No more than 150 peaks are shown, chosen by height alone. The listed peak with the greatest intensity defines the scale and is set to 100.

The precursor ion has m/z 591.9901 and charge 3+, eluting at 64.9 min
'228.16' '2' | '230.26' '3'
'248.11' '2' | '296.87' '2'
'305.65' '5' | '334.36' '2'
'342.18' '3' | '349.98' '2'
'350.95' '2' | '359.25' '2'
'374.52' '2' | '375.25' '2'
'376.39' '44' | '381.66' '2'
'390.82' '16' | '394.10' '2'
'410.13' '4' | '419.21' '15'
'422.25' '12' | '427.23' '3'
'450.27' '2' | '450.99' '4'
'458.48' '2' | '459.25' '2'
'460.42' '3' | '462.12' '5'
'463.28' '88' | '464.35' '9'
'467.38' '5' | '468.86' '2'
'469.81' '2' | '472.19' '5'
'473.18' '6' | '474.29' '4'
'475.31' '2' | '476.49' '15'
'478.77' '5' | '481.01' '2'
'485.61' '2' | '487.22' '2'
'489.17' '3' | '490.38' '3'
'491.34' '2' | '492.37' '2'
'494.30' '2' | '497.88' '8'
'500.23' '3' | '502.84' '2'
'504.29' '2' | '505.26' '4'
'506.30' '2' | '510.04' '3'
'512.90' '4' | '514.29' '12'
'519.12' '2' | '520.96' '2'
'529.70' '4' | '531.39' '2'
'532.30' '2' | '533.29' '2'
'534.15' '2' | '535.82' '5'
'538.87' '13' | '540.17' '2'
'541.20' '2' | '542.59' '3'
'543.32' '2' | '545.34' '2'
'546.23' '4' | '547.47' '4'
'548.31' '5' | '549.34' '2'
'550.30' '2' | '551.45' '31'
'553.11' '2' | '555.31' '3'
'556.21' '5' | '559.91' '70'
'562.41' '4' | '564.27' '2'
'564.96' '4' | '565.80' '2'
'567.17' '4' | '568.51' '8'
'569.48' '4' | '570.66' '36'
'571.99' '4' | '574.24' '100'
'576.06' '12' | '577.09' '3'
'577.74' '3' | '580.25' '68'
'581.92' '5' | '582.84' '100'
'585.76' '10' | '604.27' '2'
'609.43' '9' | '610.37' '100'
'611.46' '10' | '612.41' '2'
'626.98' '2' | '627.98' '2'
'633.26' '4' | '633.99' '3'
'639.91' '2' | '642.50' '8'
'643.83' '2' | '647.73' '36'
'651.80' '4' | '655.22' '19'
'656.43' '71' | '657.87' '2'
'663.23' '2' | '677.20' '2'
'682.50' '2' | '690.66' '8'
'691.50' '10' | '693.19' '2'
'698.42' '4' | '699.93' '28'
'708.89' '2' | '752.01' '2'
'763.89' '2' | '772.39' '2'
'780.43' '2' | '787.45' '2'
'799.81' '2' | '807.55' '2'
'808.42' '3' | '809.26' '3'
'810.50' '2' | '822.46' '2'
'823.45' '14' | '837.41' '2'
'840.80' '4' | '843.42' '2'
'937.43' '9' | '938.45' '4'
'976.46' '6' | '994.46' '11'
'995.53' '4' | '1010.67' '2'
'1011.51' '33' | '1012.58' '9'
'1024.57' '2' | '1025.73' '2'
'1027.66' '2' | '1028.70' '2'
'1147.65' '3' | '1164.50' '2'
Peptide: (+229.16)-YFDPANGK(+42.01)FSK(+229.16), very high, 99%
Chemical formula: C78[13C]8H126N16[15N]2O22 | Calculated mass: 1772.9503 Da | Precursor mass error: -1.0 ppm | Intensity explained: 52% | Cleavages seen: 8 of 10 | Order not shown by the fragments: F2-D3, P4-A5
Fragment ions:
y1: 376.39
y4++: 390.82
y5++: 419.21
y2: 463.28
y2 13C: 464.35
y6++: 476.49
y8-H2O++: 551.45
b8-H2O++ or b8-NH3++: 574.24
b8++: 582.84
y3: 610.37
y3 13C: 611.46
b3: 655.22
b9++: 656.43
y10++: 691.50
b10++: 699.93
y4: 780.43
b5: 823.45
y5: 837.41
b6: 937.43
b6 13C: 938.45
b7: 994.46
b7 13C: 995.53
b8: 1164.50

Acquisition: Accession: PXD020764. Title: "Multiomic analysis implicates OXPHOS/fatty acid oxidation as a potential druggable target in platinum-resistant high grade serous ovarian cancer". The sample analysed here came from Homo sapiens. Recorded for this sample: material: cells; health: high grade serous ovarian cancer; extract: acetyl-lysine peptide enrichment (acetylome); multiplexed conditions: cell line pairs (platinum-sensitive and resistant), carboplatin 8 h, 24 h or vehicle, plus bridge channel. Enzymatic digestion was performed using trypsin. Which instrument and fragmentation? Orbitrap Fusion and CID. The fragment scans are low resolution (about ±0.5 m/z).